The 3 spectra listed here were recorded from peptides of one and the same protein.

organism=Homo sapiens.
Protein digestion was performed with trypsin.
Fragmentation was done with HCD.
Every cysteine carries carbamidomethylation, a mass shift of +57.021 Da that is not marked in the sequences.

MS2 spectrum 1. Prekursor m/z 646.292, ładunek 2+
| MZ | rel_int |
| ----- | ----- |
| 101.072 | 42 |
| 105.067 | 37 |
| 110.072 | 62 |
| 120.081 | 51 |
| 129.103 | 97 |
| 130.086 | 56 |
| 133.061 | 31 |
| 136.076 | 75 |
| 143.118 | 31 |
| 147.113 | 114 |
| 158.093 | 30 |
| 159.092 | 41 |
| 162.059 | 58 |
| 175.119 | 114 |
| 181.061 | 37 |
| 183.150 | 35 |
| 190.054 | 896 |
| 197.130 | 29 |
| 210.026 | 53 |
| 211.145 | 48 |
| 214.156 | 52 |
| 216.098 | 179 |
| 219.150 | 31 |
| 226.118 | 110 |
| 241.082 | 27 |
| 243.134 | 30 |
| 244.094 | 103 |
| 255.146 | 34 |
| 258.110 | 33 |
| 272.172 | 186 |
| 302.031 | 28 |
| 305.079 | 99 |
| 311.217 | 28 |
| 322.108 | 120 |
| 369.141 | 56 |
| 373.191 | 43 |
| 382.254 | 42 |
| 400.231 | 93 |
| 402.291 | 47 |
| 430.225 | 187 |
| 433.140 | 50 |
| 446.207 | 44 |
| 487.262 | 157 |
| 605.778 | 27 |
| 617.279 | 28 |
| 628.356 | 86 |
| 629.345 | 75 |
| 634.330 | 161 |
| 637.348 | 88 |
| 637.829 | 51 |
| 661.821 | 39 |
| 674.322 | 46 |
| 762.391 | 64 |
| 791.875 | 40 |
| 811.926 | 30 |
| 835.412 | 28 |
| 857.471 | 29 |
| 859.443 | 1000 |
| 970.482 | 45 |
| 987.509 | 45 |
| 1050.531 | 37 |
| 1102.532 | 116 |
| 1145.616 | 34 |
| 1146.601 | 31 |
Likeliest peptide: (ac)-M(ox)DQPQFSGAPR, almost certain
Ion assignments:
m/z 859.443: y8+
m/z 190.054: b1+
m/z 430.225: y8++
m/z 272.172: y2+
m/z 216.098: int SGA
m/z 634.330: y6+
m/z 487.262: y5+
m/z 1102.532: y10+
m/z 175.119: y1+
m/z 226.118: int QP
m/z 244.094: int DQ
m/z 305.079: b2+
m/z 400.231: y4+
m/z 762.391: y7+
m/z 162.059: a1+
m/z 369.141: b3-CH4SO+
m/z 120.081: imm. F
m/z 433.140: b3+
m/z 987.509: y9+
m/z 970.482: y9-NH3+
m/z 373.191: y7-NH3++
m/z 101.072: imm. Q
m/z 255.146: y2-NH3+
m/z 158.093: y1-NH3+
m/z 241.082: b2-CH4SO+

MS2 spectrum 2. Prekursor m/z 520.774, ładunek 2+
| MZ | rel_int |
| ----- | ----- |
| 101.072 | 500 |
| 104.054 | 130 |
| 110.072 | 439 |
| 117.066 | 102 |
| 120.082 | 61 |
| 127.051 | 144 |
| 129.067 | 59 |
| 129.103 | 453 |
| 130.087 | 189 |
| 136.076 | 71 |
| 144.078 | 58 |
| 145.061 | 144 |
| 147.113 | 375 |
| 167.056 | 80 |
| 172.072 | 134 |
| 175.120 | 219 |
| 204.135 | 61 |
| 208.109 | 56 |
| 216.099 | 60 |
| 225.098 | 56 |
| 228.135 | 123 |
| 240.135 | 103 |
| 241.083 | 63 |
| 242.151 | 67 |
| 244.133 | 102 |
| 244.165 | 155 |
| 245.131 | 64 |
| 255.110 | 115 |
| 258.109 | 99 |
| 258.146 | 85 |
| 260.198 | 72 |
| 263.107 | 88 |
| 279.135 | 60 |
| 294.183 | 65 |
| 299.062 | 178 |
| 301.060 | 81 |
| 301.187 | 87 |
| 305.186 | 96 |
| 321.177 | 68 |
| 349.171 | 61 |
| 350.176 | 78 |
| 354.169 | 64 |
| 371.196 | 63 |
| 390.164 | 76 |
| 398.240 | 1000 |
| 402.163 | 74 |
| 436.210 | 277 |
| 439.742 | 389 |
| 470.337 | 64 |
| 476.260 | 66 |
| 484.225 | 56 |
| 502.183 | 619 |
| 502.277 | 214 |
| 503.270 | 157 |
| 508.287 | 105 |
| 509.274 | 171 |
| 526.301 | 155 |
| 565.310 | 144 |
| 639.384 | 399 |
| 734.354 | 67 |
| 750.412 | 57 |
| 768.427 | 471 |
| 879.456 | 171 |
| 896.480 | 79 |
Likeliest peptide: GSQELQPGPK, almost certain
Ion assignments:
m/z 398.240: y4+
m/z 101.072: imm. Q
m/z 768.427: y7+
m/z 129.103: y1-H2O+
m/z 639.384: y6+
m/z 439.742: y8-H2O++
m/z 147.113: y1+
m/z 130.087: y1-NH3+
m/z 509.274: y5-NH3+
m/z 879.456: y8-NH3+
m/z 244.165: y2+
m/z 526.301: y5+
m/z 145.061: b2+
m/z 127.051: b2-H2O+
m/z 255.110: b3-H2O+
m/z 117.066: a2+
m/z 258.109: int QE
m/z 301.187: y3+
m/z 896.480: y8+
m/z 402.163: b4+
m/z 242.151: int LQ
m/z 371.196: int QEL
m/z 216.099: int SQ
m/z 750.412: y7-H2O+

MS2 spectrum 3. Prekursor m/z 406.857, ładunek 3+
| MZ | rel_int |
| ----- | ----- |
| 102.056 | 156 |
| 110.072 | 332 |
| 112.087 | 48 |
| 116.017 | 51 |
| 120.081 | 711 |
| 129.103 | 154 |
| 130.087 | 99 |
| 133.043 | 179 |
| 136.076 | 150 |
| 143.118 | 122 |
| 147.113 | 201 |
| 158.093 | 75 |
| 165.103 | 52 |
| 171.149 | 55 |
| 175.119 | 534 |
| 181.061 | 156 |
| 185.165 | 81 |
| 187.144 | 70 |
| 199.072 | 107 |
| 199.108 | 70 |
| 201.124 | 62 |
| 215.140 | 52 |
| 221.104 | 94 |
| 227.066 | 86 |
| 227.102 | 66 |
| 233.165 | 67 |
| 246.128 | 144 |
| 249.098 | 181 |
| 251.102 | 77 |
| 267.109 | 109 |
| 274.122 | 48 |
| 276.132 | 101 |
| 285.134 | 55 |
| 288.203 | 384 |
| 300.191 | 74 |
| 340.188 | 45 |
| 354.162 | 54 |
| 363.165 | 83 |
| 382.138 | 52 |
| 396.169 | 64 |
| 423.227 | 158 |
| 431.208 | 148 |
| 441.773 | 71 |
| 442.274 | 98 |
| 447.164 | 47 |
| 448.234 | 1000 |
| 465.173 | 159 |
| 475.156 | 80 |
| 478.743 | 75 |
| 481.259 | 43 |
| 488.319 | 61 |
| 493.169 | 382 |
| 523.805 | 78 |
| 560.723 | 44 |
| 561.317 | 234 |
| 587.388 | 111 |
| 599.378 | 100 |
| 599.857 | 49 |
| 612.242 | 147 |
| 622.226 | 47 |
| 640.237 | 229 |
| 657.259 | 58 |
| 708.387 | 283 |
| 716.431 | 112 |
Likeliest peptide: EDEHFICIR, almost certain
Ion assignments:
m/z 448.234: y3+
m/z 120.081: imm. F
m/z 175.119: y1+
m/z 288.203: y2+
m/z 493.169: b4-H2O+
m/z 110.072: imm. H
m/z 708.387: y5+
m/z 561.317: y4+
m/z 640.237: b5-H2O+
m/z 249.098: int EH-H2O
m/z 133.043: imm. C(cam)
m/z 423.227: y6++
m/z 102.056: a1+
m/z 431.208: y3-NH3+
m/z 246.128: int IC-CO
m/z 267.109: int EH
m/z 227.066: b2-H2O+
m/z 478.743: y7-H2O++
m/z 158.093: y1-NH3+
m/z 285.134: int HF
m/z 382.138: int DEH
m/z 112.087: imm. R-NH3
m/z 274.122: int IC

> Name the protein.
Obscurin (OBSCN, Q5VST9).